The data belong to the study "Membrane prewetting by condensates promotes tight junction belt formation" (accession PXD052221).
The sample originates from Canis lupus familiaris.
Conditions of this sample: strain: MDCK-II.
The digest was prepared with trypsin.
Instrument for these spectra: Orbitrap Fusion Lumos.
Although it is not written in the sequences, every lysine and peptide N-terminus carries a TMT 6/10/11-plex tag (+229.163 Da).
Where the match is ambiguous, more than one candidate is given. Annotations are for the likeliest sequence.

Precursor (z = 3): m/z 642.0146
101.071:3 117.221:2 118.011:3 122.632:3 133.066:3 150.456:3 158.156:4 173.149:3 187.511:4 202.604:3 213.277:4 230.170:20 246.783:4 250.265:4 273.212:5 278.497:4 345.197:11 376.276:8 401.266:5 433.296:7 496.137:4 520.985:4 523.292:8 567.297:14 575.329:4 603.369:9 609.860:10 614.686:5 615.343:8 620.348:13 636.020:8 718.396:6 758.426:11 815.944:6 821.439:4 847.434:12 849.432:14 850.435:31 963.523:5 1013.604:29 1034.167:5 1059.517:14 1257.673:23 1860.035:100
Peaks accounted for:
230.170  cleaved tag
345.197  b1+
376.276  y1+
401.266  b3++
433.296  y2+
603.369  y4-CH4SO+
718.396  y5-CH4SO+
847.434  y6-CH4SO+
1013.604  b5+
1059.517  y8-CH4SO+
1257.673  b7+
Sequence: DVKPDEDM[+15.9949]SGK - near certain
Error: -0.4 ppm; Intensity explained: 32%; Bond coverage: 6 of 10; From protein: KIAA1217 (KIAA1217, A0A8P0S9T5); Residues: 419-429; Species: Canis lupus; Order taken from the database: V2-K3, P4-D5, E6-D7, M8-S9